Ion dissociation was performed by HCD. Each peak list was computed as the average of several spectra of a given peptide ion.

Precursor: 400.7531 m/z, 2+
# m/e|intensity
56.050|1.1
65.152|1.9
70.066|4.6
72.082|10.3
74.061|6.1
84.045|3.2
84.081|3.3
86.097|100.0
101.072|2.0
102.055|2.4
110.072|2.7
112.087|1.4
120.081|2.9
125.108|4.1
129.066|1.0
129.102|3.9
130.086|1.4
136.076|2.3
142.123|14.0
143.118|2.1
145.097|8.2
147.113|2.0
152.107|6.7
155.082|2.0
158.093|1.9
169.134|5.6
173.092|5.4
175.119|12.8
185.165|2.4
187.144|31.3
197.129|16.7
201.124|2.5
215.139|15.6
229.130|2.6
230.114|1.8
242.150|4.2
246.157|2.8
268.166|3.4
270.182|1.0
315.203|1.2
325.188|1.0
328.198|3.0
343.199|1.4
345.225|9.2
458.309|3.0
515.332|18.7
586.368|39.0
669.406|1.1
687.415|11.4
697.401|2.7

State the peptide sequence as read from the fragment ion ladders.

Precursor m/z 400.7531, charge 2+, neutral mass 799.492 Da.

y series | from C-terminus | start H2O + H+ (19.018):
y1 175.119: +156.101 = R
y2 246.157: +71.038 = A
y3 345.225: +99.068 = V
y4 458.309: +113.084 = L/I
y5 515.332: +57.023 = G
y6 586.368: +71.036 = A
y7 687.415: +101.047 = T
How far from the last y ion to MH+? 113.08 = L/I

b-ion series, N-terminus onward, starting at 1.007 (a proton):
b2 215.139: +214.132 = a gap (could be L/I + T, in either order)
b? 343.199: +128.060 = a gap (could be Q, or A + G, in either order)

The spectrum matches LTAGIVAR, whose calculated mass is 799.492 Da. These steps cannot tell L from I.

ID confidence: 99%
Fragment assignments:
86.097 imm. L/I
586.368 y6
187.144 a2
515.332 y5
197.129 b2-H2O
215.139 b2
175.119 y1
687.415 y7
72.082 imm. V
345.225 y3
145.097 int TA-CO
74.061 imm. T
173.092 int TA
242.150 int AGI
268.166 b3-H2O
458.309 y4
328.198 y3-NH3
246.157 y2
229.130 y2-NH3
155.082 int TA-H2O
101.072 int AG-CO
158.093 y1-NH3
230.114 int TAG
343.199 b4
112.087 imm. R-NH3
315.203 a4
669.406 y7-H2O
129.066 int AG
270.182 int GIV
325.188 b4-H2O